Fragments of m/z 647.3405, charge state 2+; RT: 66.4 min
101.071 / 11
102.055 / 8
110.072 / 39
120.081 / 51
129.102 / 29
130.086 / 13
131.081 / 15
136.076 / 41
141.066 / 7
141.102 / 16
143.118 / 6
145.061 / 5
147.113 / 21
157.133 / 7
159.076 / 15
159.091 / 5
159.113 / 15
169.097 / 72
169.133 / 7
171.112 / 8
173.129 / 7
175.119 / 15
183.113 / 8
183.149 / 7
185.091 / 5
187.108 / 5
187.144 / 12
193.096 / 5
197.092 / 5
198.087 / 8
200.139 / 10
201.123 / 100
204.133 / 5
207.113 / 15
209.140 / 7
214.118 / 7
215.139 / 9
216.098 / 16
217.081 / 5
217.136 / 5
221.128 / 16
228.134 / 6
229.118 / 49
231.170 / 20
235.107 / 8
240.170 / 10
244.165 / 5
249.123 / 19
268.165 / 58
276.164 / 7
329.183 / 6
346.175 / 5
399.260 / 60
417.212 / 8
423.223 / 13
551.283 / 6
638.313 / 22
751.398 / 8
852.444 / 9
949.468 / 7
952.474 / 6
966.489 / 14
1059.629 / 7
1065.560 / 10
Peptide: DIVNTISQFEK, 0.99
PTMs: none
Molecular formula: C57H92N14O20
Monoisotopic mass: 1292.6612 Da
Explained intensity: 37%
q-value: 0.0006
Taxon: Drosophila melanogaster
Precursor neutral mass: 1292.666 Da
Peak identities: a2 = 201.123, imm(F) = 120.081, b2 = 229.118, y1-H2O = 129.102, y5 = 638.313, y1 = 147.113, y8 = 966.489, y1-NH3 = 130.086, y3 = 423.223, imm(Q) = 101.071, y9 = 1065.560, y7 = 852.444, imm(E) = 102.055, y6 = 751.398, y8-NH3 = 949.468, internal NTI = 329.183, y4 = 551.283

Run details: Species: Drosophila melanogaster. Enzyme: trypsin. Fragmentation was carried out by HCD, with Q Exactive as the instrument.